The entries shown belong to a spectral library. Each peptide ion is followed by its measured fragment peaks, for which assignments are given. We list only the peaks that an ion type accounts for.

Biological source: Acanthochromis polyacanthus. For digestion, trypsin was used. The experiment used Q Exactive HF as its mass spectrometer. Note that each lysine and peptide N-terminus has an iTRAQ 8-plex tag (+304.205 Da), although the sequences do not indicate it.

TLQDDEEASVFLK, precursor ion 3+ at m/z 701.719
101.0710	30	immonium Q
102.0554	387	immonium E
231.0612	37	internal-DD
241.0817	38	internal-EE-H2O
245.0767	76	internal-DE
259.0930	131	internal-EE
305.2110	208	intact tag
374.1182	35	internal-DEE
406.2581	204	b(1)
451.3159	999	y(1)
501.3300	30	b(2)-H2O
519.3431	255	b(2)
564.4011	434	y(2)
647.4011	184	b(3)
711.4700	483	y(3)
762.4277	143	b(4)
810.5333	61	y(4)
877.4548	249	b(5)
897.5724	27	y(5)
1006.5012	286	b(6)
1135.5375	197	b(7)
1206.5675	75	b(8)
1275.5992	307	b(9)-H2O
1293.5966	34	b(9)
ID confidence: almost certain

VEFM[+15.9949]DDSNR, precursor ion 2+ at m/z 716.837
112.0873	117	immonium R-NH3
158.0927	126	y(1)-NH3
175.1191	730	y(1)
272.1357	127	y(2)-NH3
289.1619	82	y(2)
305.2105	389	intact tag
359.1660	106	y(3)-NH3
376.1943	999	y(3)
376.2820	169	a(1)
404.2786	880	b(1)
491.2215	629	y(4)
505.3250	73	a(2)
533.3215	438	b(2)
606.2462	117	y(5)
652.3955	242	a(3)
680.3921	130	b(3)
684.8390	300	precursor-CH4SO++
689.2827	98	y(6)-CH4SO
836.3541	266	y(7)-CH4SO
965.3952	513	y(8)-CH4SO
993.4808	124	b(6)-CH4SO
1029.3867	111	y(8)
ID confidence: almost certain

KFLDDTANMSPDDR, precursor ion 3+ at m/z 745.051
175.1189	940	y(1)
290.1455	999	y(2)
305.2097	500	intact tag
369.2578	440	b(1)++
442.7916	205	b(2)++
485.1994	104	y(4)-NH3
499.3356	111	b(3)++
502.2232	121	y(4)
556.8484	251	b(4)++
589.2549	148	y(5)
614.3627	306	b(5)++
656.3734	82	b(6)-NH3++
757.4244	205	b(8)++
834.3311	98	y(7)
905.3641	82	y(8)
1006.4177	181	y(9)
1121.4462	141	y(10)
1236.4617	80	y(11)
1496.6261	73	y(13)
ID confidence: almost certain

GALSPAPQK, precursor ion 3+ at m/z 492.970
141.1028	503	internal-PA-CO
157.0971	128	internal-SP-CO
169.0976	247	internal-PA
185.0925	144	internal-SP
198.1238	126	internal-PQ-CO
226.1180	297	internal-PQ
256.1292	60	internal-SPA
305.2106	138	intact tag
338.7184	48	y(3)++
362.2319	383	b(1)
405.2745	238	a(2)
433.2690	999	b(2)
451.3154	968	y(1)
518.3575	165	a(3)
546.3525	592	b(3)
562.3491	286	y(2)-NH3
579.3743	149	y(2)
605.3928	60	a(4)
615.3741	838	b(4)-H2O
633.3856	682	b(4)
676.4249	469	y(3)
712.4296	35	b(5)-H2O
773.4810	52	a(6)
801.4761	240	b(6)
ID confidence: almost certain

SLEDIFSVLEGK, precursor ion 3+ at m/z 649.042
102.0551	174	immonium E
159.1132	62	internal-SV-CO
187.1076	54	internal-SV
201.1223	62	internal-DI-CO
215.1392	64	internal-LE-CO
217.0966	244	internal-FS-H2O
229.1172	65	internal-DI
235.1063	50	internal-FS
243.1336	174	internal-LE
245.0759	55	internal-ED
305.2084	240	intact tag
392.2422	62	b(1)
451.3174	497	y(1)
505.3283	65	b(2)
508.3363	884	y(2)
619.3687	66	y(3)-H2O
634.3659	121	b(3)
637.3780	462	y(3)
749.3941	999	b(4)
862.4760	521	b(5)
1009.5501	150	b(6)
1078.5697	538	b(7)-H2O
1096.5724	175	b(7)
1177.6266	120	b(8)-H2O
ID confidence: almost certain